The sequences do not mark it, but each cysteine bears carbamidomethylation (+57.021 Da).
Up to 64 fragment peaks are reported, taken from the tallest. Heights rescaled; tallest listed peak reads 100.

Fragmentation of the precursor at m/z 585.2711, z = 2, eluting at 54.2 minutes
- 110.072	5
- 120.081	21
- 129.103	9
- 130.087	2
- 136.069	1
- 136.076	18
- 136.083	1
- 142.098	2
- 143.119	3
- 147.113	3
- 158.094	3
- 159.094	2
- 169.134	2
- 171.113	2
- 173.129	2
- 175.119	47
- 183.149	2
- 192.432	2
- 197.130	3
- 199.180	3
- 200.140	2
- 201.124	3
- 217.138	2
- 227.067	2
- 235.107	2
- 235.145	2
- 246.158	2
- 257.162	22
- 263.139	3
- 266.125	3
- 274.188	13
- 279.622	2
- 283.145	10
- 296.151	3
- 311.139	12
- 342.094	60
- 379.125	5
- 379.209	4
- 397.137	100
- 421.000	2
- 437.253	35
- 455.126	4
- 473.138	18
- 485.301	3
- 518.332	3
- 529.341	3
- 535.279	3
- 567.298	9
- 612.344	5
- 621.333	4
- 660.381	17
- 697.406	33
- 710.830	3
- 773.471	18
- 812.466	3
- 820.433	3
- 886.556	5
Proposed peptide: [Gln->pyro-Glu]-QDDMLFYVR
ID confidence: 0.99
Not ruled out: none close
Mods: cyclisation to pyroglutamate on the N-terminus; Elemental formula: C53H76N12O16S; Matched intensity: 56%; Source protein: Uncharacterized protein KIAA0930 (KIAA0930, Q6ICG6); Protein's organism: Homo sapiens; Measured neutral mass: 1168.528 Da; Order taken from the database: Q1-D2, L5-F6
Identified fragments:
120.08  imm(F)
136.08  imm(Y)
158.09  y1-17
175.12  y1
227.07  b2
235.15  internal-YV-28
257.16  y2-17
263.14  internal-YV
274.19  y2
283.15  internal-FY-28
311.14  internal-FY
342.09  b3
437.25  y3
455.13  b4-18
473.14  b4
567.30  y4-17
697.41  y5

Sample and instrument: The material is from Homo sapiens. Digestion protease: trypsin. Method used for fragmentation: HCD.